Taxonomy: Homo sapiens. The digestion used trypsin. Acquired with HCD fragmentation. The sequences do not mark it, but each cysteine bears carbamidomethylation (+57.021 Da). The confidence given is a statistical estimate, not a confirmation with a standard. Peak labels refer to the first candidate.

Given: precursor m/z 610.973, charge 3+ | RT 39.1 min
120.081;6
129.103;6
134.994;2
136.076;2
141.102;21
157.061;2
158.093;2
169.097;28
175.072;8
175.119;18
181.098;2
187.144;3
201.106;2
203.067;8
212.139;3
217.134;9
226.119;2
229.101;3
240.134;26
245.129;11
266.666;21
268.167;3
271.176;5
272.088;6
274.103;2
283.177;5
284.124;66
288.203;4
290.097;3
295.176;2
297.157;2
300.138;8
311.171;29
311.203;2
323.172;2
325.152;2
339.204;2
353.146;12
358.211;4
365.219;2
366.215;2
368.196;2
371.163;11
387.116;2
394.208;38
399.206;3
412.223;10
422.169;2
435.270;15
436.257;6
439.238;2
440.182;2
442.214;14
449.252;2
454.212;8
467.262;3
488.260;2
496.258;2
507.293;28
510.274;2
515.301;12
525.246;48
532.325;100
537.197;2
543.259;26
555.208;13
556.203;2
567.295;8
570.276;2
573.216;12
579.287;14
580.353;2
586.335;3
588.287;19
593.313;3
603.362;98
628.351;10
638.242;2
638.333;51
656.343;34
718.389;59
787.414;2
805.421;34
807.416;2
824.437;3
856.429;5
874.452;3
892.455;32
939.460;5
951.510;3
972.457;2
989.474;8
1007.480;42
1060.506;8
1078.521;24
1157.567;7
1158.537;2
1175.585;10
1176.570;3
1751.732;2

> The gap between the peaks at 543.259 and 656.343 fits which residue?
Taking the difference yields 113.084, in agreement with leucine or isoleucine (L/I), residue mass 113.084.

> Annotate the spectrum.
ion	m/z
y1 +R	175.119
y2 +I	288.203
y3 +F	435.270
y4 +P	532.325
y4++	266.666
y5 +A	603.362
y6 +D	718.389
y7 +S	805.421
y8 +S	892.455
y9 +N[Deamidated]	1007.480
y10 +A	1078.521
y11++ +P	588.287
y17+++	567.295
b2 +MP	229.101
b3 +A	300.138
b5 +AA	442.214
b6 +T	543.259
b7 +I	656.343
b9 +PA	824.437
b10 +N[Deamidated]	939.460
y1-NH3	158.093
y2-NH3	271.176
y4-NH3	515.301
y5-NH3	586.335
y7-H2O	787.414
y7-H2O++	394.208
y9-H2O	989.474
y10-H2O	1060.506
y11-H2O	1157.567
y11-NH3	1158.537
y11-H2O++	579.287
b6-H2O	525.246
b7-H2O	638.333
a2	201.106
a7	628.351
int. PA-CO	141.102
int. SS-H2O	157.061
int. PA	169.097
int. SS	175.072
int. N[Deamidated]S	203.067
int. PF-CO	217.134
int. PAA	240.134
int. PF	245.129
int. N[Deamidated]SS-H2O	272.088
int. AN[Deamidated]S	274.103
int. PAN[Deamidated]	284.124
int. N[Deamidated]SS	290.097
int. PAAA	311.171
int. PFI	358.211
int. PAAAT	412.223
int. PAN[Deamidated]SSD	573.216
imm F	120.081

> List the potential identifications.
MPAAATIPAN[Deamidated]SSDAPFIR
Match probability: 99%